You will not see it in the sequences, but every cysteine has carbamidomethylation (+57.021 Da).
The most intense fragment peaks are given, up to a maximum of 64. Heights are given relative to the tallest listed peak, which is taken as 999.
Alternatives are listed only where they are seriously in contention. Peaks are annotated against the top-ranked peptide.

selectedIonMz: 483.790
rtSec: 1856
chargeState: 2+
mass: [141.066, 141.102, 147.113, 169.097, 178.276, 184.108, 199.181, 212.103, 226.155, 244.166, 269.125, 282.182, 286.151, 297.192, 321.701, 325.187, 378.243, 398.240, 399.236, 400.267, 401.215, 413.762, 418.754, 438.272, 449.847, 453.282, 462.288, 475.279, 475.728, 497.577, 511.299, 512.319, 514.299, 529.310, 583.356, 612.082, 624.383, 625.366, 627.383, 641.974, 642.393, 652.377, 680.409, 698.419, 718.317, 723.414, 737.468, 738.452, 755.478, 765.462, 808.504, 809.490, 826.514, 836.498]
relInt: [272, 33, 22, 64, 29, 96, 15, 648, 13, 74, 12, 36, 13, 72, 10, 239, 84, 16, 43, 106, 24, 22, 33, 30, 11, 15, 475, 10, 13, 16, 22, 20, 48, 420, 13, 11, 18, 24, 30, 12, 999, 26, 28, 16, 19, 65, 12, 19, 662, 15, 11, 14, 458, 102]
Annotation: 141.07 b1 | 147.11 y1 | 184.11 a2 | 212.10 b2 | 226.16 y2-18 | 244.17 y2 | 286.15 internal ER | 297.19 a3 | 321.70 y5(2+) | 325.19 b3 | 378.24 y6(2+) | 399.24 internal LER | 400.27 y3 | 413.76 y7(2+) | 438.27 b4 | 475.28 parent-17(2+) | 511.30 y4-18 | 512.32 internal LLER | 529.31 y4 | 624.38 y5-18 | 625.37 y5-17 | 642.39 y5 | 723.41 b6 | 737.47 y6-18 | 738.45 y6-17 | 755.48 y6 | 808.50 y7-18 | 809.49 y7-17 | 826.51 y7
Shortlist:
#1 (carb)-PALLERPK (65%)
#2 none of these (35%)

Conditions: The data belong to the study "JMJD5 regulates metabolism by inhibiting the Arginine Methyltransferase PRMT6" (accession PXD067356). Species in the dataset: Homo sapiens and Mus musculus. The sample: genotype: JMJD5 wild type. Protease: trypsin. The measurements used Orbitrap Fusion Lumos as the mass spectrometer and HCD for fragmentation.